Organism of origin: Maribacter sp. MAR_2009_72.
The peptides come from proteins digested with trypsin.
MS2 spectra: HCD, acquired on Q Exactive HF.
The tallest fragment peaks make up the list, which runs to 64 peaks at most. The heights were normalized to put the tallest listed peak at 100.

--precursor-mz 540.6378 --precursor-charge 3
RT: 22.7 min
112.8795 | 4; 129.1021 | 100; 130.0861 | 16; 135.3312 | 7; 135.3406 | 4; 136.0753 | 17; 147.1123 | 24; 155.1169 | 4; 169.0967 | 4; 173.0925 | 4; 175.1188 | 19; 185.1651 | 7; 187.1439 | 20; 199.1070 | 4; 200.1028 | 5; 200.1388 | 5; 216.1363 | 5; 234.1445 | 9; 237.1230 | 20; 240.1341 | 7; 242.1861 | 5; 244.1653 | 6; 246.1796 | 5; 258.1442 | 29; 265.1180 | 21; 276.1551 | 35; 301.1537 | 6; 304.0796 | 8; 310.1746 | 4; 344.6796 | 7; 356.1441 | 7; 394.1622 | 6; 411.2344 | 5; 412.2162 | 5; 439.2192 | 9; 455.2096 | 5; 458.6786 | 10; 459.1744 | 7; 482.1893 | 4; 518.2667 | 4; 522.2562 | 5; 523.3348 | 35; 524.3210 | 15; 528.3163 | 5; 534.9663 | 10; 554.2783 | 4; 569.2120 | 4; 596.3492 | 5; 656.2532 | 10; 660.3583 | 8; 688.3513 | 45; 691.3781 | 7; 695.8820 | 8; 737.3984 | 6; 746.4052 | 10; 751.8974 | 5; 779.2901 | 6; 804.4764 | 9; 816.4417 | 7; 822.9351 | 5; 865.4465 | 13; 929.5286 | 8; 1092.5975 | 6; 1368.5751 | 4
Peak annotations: 147.1123 [y1], 234.1445 [y2], 688.3513 [y6], 344.6796 [y6^2], 816.4417 [y7], 929.5286 [y8], 1092.5975 [y9], 660.3583 [y11^2], 695.8820 [y12^2], 746.4052 [y13^2], 528.3163 [b5], 691.3781 [b6], 737.3984 [b13^2], 129.1021 [y1-18], 130.0861 [y1-17], 216.1363 [y2-18], 411.2344 [b4-18], 412.2162 [b4-17], 534.9663 [prec-17^3], 356.1441 [internal PEE], 455.2096 [internal PEEV], 136.0753 [imm. Y]
First choice: KTAQVYLKPEEVSK, 99%
Modifications: none | Molecular formula: C73H122N18O23 | Calculated monoisotopic mass: 1618.8930 Da | Explained intensity: 45% | Residues whose order the peaks leave open: Q4-V5, P9-V12